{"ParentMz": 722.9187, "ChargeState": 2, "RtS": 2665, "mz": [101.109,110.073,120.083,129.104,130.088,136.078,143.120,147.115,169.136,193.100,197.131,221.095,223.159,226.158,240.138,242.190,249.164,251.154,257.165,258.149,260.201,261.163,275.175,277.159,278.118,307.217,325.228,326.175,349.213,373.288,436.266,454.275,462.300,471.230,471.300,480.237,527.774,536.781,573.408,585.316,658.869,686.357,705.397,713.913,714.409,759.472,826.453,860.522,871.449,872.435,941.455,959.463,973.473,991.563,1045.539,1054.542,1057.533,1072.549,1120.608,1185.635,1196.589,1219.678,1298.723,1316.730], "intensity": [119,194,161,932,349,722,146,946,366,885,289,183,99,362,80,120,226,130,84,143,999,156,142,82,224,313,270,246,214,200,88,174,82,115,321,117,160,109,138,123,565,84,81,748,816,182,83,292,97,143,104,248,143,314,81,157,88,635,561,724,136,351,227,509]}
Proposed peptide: KPVEMTGESLIIK (99%)
PTMs: none; Cleavages seen: 11 of 12; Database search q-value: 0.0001; Order not fixed by the main ion series: G7-E8
Fragment assignments:
y2	260.201
y1	147.115
y1-H2O	129.104
precursor-NH3++	714.409
precursor-H2O++	713.913
b11	1185.635
b10	1072.549
y12++	658.869
y10	1120.608
y12	1316.730
internal-PV-CO	169.136
b2	226.158
y11	1219.678
y1-NH3	130.088
y9	991.563
b3-H2O	307.217
y8	860.522
internal-PV	197.131
b3	325.228
b9	959.463
internal-PVE	326.175
b12	1298.723
y3	373.288
y7	759.472
b4	454.275
b10-H2O++	527.774
b10-H2O	1054.542
b8	872.435
y5	573.408
b5	585.316
y2-H2O	242.190
a1	101.109
b9++	480.237
b9-H2O++	471.230
b10++	536.781
b9-H2O	941.455
b4-H2O	436.266
b6	686.357

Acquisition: Proteins were cut into peptides with trypsin. Fragmentation: HCD; instrument: Q Exactive HF-X.